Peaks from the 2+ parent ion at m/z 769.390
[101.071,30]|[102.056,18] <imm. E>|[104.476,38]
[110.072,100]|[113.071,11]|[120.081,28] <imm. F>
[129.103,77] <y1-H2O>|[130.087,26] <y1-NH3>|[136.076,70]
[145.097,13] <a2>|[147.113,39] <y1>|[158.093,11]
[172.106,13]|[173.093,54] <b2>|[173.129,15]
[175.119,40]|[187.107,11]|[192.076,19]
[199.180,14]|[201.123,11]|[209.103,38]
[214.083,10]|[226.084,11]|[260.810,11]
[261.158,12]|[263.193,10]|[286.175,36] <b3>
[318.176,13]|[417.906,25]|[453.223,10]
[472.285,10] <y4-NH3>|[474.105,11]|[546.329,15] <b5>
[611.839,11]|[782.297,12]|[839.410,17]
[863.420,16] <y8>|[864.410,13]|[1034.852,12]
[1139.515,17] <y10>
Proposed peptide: TAIIFESDDGKVDK
How sure: high
Modifications: none | Bond coverage: 6 of 13 | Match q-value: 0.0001 | Organism: Bordetella bronchiseptica

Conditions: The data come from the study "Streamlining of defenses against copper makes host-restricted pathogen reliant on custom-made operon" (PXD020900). Source species: Bordetella bronchiseptica. French press lysis; ultracentrifugation into soluble and insoluble fractions; short SDS-PAGE stacking, one gel slice per sample, in-gel trypsin digestion; nanoLC C18 500 mm, 170 min gradient; Q Exactive HCD top-15 DDA. Recorded for this sample: material: cells; medium: Stainer-Scholte medium. Proteins were cut into peptides with trypsin. The instrument used was Q Exactive.